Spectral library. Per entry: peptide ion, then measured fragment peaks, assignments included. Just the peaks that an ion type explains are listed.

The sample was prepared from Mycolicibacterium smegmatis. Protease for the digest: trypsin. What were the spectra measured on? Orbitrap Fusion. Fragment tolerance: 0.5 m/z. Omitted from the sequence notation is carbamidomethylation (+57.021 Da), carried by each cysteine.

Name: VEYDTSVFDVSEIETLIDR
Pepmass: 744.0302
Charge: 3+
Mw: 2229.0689
mz_values: [120.18,136.10,175.11,201.18,229.17,290.10,403.25,516.34,608.26,617.45,618.41,746.39,747.27,859.53,862.54,913.46,988.64,1075.63,1076.64]
intensity_values: [276,477,920,376,593,278,471,364,384,625,218,999,251,360,150,162,253,514,374]
annotation: ["immonium F","immonium Y","y1","a2","b2","y2","y3","y4","b5","y5","y5 13C","y6","y6 13C","y7","y15(2+)","a8","y8","y9","y9 13C"]
Confidence: 0.99